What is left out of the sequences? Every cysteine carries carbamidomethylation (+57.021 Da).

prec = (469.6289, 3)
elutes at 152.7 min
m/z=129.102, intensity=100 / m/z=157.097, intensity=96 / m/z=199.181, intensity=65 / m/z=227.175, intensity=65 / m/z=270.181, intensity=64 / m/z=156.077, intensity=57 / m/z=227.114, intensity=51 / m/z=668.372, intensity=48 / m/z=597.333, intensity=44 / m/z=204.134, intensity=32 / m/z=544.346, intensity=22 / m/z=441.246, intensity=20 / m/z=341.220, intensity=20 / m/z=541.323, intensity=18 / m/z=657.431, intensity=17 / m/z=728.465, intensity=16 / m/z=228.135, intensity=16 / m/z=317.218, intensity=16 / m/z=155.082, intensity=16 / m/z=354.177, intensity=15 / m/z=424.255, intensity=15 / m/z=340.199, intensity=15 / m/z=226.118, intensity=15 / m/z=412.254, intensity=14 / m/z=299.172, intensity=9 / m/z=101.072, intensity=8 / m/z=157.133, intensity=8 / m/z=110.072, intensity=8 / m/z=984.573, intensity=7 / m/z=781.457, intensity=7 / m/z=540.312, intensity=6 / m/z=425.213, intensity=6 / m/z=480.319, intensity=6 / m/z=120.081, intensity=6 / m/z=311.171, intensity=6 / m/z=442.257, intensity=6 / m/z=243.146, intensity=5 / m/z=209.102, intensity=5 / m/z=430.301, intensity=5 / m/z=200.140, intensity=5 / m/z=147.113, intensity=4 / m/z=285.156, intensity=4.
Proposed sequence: LLVPGAQAINLIGK (99%)
Modifications: none | Matched intensity: 47% | Bonds covered: 11 of 13 | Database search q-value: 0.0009 | Neutral mass: 1405.865 Da | Residues the ladder does not order: A6-Q7
Matched peaks: imm(Q) at 101.072, y1-H2O at 129.102, y1 at 147.113, a2 at 199.181, y2 at 204.134, int. PGA at 226.118, b2 at 227.175, int. AIN at 299.172, y3 at 317.218, int. INL at 341.220, int. PGAQ at 354.177, int. AINL at 412.254, int. PGAQA at 425.213, y4 at 430.301, b5 at 480.319, y11 2+ at 541.323, y5 at 544.346, y6 at 657.431, y7 at 728.465, y10 at 984.573

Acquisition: Protein cleavage by trypsin. Measured on Q Exactive.